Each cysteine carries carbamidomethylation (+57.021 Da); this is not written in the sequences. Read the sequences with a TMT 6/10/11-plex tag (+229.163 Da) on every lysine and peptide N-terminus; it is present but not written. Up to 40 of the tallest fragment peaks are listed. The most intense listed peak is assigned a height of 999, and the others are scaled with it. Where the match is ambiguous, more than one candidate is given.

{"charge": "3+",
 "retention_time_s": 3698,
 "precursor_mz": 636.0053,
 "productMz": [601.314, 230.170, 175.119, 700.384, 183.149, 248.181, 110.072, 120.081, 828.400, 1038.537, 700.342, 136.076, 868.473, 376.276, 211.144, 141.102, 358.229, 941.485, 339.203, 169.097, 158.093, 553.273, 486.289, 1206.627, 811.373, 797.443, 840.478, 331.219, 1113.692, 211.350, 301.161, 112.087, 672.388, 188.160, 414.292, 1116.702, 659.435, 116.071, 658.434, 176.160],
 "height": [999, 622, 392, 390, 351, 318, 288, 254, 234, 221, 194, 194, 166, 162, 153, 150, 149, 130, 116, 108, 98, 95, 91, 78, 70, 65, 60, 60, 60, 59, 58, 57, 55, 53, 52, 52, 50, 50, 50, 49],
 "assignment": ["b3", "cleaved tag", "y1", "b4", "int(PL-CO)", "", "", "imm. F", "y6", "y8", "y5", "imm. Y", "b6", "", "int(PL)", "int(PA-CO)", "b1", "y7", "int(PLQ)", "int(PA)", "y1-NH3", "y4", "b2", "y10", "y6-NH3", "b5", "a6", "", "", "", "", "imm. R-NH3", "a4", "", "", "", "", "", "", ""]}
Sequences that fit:
1) QQDVPAPLQFTNYR, probability 99%
Mods: only the fixed ones; Theoretical neutral mass: 1904.9948 Da; Intensity explained: 80%; Bonds covered: 11 of 13; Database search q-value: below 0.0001; Source protein: Nucleotide-binding protein Synpcc7942_0865 (Synpcc7942_0865, Q31PX4); Protein positions: 150-163; Residues whose order the peaks leave open: T11-Y13

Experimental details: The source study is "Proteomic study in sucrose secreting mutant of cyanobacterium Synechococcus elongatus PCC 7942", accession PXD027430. Organism of origin: Synechococcus elongatus PCC 7942 = FACHB-805. Sample conditions: strain: PCC 7942. Peptides were produced with trypsin as the protease. For these measurements the instrument was Q Exactive HF.